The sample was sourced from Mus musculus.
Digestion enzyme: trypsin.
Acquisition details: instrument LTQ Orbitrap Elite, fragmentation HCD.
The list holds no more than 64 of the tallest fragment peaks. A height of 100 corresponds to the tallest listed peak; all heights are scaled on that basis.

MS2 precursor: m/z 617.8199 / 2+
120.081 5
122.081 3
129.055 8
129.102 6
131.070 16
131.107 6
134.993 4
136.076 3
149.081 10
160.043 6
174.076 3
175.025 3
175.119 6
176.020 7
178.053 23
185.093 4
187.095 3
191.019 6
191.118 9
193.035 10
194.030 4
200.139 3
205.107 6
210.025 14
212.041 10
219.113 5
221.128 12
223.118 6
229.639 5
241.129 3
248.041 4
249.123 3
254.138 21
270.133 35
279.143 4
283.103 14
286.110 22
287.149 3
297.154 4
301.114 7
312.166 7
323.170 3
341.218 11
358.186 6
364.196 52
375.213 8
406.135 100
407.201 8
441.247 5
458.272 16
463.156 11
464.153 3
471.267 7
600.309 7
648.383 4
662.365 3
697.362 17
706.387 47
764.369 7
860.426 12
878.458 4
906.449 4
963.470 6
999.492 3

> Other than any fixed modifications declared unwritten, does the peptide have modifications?
No, nothing to report.

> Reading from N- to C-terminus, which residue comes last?
Residue: arginine (R).

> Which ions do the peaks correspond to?
175.119 (y1 +R) | 471.267 (y5) | 600.309 (y6 +E) | 697.362 (y7 +P) | 860.426 (y8 +Y) | 219.113 (b2 +AF) | 375.213 (b3 +R) | 764.369 (b6 +YPE) | 906.449 (b8 +AA) | 963.470 (b9 +G) | 312.166 (y3-17) | 999.492 (y9-17) | 358.186 (b3-17) | 191.118 (a2) | 120.081 (imm. F) | 136.076 (imm. Y)

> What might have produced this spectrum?
AFRYPEAAGPR
Reliability: 99%

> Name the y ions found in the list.
y1, y5, y6, y7 and y8.

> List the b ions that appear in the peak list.
b2, b3, b6, b8 and b9.

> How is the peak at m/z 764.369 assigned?
m/z 764.369: b6, the first 6 residues (AFRYPE), charge 1+.

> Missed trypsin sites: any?
The sequence shows 1: after R3.